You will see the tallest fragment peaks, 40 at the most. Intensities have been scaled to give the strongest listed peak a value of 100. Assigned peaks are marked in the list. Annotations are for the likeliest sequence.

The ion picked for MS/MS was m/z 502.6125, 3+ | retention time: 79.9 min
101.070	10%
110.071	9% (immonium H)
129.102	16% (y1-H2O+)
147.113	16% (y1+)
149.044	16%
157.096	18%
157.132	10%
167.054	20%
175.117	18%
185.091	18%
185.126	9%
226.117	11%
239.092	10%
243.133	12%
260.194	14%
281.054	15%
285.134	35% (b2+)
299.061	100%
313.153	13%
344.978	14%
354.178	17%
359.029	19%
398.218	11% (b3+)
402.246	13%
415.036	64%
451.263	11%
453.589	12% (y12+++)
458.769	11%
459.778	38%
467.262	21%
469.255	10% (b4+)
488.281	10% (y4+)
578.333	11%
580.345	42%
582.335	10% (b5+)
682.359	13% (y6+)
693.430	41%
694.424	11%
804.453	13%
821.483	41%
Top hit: FHLAILEGHNINK
Certainty: 90%
Mods: none | Chemical formula: C69H108N20O18 | Mass error: +0.4 ppm | Share of listed intensity explained: 18% | Backbone bonds with an ion: 8 of 12 | Residues the ladder does not order: L6-E7, G8-H9, N10-N12

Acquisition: Sample conditions: organism: Saccharomyces cerevisiae. Cleaved with trypsin. Precursor fragmentation: HCD.